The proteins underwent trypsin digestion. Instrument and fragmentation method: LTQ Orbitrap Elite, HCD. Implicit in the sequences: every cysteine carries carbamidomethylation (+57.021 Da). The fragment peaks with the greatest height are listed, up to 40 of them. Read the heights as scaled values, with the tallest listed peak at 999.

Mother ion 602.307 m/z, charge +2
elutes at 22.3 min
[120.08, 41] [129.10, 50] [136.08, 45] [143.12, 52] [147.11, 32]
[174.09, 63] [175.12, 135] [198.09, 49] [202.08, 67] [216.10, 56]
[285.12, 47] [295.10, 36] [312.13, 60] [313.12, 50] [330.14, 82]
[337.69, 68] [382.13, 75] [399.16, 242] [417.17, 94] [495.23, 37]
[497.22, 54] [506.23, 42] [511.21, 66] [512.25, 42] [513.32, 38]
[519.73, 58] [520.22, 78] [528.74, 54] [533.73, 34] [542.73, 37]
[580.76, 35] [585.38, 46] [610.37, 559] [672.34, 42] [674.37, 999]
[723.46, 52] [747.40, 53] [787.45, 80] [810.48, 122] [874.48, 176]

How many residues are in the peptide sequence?
Number of residues: 11.

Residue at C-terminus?
The residue is arginine (R).

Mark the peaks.
y6 674.37; y6-CH4SO 610.37; b4-H2O 399.16; y8 874.48; y1 175.12; y8-CH4SO 810.48; b4 417.17; b3 330.14; y7 787.45; y6^2 337.69; b2 202.08; a2 174.09; b3-H2O 312.13; int SQ 216.10; b3-NH3 313.12; int SQ-H2O 198.09; b5-H2O 512.25; y5-CH4SO 513.32

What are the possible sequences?
NSQSIPAAM(+15.99)LR
Certainty: 90%

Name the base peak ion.
m/z 674.37 corresponds to y6, i.e. the last 6 residues (PAAMLR), charge 1+.

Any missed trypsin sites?
No, none.

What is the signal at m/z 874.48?
The peak at m/z 874.48 is assigned to y8, which represents the last 8 residues (SIPAAMLR), charge 1+.

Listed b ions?
b2, b3 and b4.